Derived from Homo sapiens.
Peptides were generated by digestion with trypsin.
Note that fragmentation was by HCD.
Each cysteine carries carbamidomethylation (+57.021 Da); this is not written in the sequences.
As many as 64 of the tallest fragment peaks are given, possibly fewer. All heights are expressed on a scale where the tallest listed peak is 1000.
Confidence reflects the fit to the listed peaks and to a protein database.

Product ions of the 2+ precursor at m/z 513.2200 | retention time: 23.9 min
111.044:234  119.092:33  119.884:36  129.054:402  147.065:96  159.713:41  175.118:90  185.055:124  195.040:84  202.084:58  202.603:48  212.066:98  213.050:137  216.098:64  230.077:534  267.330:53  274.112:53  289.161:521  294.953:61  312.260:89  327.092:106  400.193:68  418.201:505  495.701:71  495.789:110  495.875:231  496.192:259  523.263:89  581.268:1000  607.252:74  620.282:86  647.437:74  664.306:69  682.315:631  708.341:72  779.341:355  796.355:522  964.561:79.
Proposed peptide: DNNTYENR [probable]
Mods: none; Monoisotopic mass: 1024.4210 Da; Matched intensity: 61%; Protein match: Immunoglobulin superfamily member 6 (IGSF6, O95976); Organism: Homo sapiens
Marked peaks: 175.118 (y1), 289.161 (y2), 418.201 (y3), 581.268 (y4), 682.315 (y5), 796.355 (y6), 230.077 (b2), 400.193 (y3-18), 664.306 (y5-18), 212.066 (b2-18), 213.050 (b2-17), 327.092 (b3-17), 202.084 (a2), 216.098 (int(NT))